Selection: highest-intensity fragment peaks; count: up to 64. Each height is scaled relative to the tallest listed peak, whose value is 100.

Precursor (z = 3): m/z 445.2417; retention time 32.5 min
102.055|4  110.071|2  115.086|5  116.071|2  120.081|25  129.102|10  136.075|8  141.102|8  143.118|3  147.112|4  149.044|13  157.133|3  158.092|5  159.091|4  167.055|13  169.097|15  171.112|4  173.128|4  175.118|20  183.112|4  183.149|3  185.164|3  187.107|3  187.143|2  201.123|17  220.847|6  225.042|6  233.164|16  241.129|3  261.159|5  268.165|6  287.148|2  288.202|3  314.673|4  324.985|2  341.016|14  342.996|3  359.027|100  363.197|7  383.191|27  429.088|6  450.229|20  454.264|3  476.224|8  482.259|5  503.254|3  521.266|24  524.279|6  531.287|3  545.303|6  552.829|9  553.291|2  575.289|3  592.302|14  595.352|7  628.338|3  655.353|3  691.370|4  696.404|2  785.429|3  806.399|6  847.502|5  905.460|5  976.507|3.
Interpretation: IFPAVDVAASSTR
Certainty: confident, 99%
Modifications: none; Theoretical neutral mass: 1332.7038 Da; Precursor mass error: -0.4 ppm; Matched intensity: 36%; Precursor neutral mass: 1332.703 Da
Assignments:
  175.118 y1
  363.197 y3
  450.229 y4
  521.266 y5
  592.302 y6
  691.370 y7
  806.399 y8
  905.460 y9
  976.507 y10
  261.159 b2
  158.092 y1-NH3
  503.254 y5-H2O
  233.164 a2
  268.165 int. PAV
  383.191 int. PAVD
  482.259 int. PAVDV
  120.081 Imm-F

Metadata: The digestion used trypsin.